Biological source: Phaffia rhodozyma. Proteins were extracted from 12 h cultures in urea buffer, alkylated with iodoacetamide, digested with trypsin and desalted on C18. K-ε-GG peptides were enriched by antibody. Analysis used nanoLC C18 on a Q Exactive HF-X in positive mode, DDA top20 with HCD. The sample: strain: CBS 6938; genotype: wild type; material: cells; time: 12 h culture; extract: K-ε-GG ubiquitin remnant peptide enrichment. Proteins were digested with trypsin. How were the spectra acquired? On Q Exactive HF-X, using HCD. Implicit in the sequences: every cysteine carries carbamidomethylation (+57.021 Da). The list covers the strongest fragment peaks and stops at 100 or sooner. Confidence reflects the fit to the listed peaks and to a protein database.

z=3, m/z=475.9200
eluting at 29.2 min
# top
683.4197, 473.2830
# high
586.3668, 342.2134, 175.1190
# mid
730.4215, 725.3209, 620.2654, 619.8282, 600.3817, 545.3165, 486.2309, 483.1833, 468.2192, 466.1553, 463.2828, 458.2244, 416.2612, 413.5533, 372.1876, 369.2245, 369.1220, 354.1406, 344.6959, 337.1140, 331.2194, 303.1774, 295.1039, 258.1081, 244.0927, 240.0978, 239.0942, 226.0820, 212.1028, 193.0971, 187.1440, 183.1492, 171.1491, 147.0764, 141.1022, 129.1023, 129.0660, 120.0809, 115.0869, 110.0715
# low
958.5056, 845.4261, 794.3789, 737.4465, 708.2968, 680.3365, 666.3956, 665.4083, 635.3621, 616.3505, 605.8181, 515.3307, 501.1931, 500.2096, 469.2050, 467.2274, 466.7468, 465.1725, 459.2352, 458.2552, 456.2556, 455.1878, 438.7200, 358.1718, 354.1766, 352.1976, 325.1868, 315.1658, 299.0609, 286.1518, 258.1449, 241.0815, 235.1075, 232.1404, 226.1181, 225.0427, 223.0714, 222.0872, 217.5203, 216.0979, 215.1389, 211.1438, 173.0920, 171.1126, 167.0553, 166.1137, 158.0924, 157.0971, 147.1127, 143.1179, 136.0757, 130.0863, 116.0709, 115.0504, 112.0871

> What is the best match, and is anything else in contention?
1) EQNEK(gg)PLGLQR: 0.99

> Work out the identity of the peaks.
y6 (683.4197), y4 (473.2830), y5 (586.3668), y6^2+ (342.2134), y1 (175.1190), b3-H2O (354.1406), b2-H2O (240.0978), internal-NE (244.0927), b4-H2O (483.1833), internal-PL-CO (183.1492), y2 (303.1774), internal-NEK(gg) (486.2309), y3 (416.2612), b5-H2O (725.3209), internal-NE-H2O (226.0820), y7^2+ (463.2828), internal-EK(gg) (372.1876), b2 (258.1081), internal-NEK(gg)-H2O (468.2192), internal-PL (211.1438), y2-NH3 (286.1518), internal-EK(gg)-H2O (354.1766), y6-NH3 (666.3956), internal-LG (171.1126), y4-NH3 (456.2556), internal-LG-CO (143.1179), imm. R-NH3 (112.0871), b2-NH3 (241.0815), y1-NH3 (158.0924), internal-NE-CO (216.0979), b4 (501.1931)

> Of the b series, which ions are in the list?
b2 and b4.